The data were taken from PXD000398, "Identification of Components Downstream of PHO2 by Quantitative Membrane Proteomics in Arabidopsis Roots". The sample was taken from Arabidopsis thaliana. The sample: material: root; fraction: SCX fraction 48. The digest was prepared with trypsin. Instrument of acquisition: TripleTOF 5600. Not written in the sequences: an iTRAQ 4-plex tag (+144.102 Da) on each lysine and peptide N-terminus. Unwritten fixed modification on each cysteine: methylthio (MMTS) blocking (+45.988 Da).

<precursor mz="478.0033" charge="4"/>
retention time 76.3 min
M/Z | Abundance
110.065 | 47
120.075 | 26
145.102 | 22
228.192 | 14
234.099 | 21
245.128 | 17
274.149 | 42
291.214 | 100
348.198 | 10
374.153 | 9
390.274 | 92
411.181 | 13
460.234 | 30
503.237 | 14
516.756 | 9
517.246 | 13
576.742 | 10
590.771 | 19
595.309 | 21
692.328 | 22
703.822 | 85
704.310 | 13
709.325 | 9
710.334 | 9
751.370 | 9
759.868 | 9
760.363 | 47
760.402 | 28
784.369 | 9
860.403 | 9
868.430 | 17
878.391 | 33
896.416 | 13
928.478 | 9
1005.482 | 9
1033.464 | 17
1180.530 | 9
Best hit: EWYSWHFPELVK - 0.99
Mods: only the fixed ones
Elemental formula: C89[13C]6H129N19[15N]2O21
Theoretical neutral mass: 1907.9814 Da
Precursor error: +1.4 ppm
Share of listed intensity explained: 57%
Bonds covered: 9 of 11
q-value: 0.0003
Neutral mass: 1907.984 Da
Residues whose order the peaks leave open: Y3-S4, P8-E9
Fragment matches: 291.21 = y1 | 274.15 = b1 | 460.23 = b2 | 710.33 = b4 | 896.42 = b5 | 1033.46 = b6 | 517.25 = b6^2 | 1180.53 = b7 | 590.77 = b7^2 | 703.82 = b9^2 | 760.36 = b10^2 | 692.33 = b4-H2O | 878.39 = b5-H2O | 751.37 = b10-H2O^2 | 595.31 = a3 | 245.13 = internal FP | 411.18 = internal SWH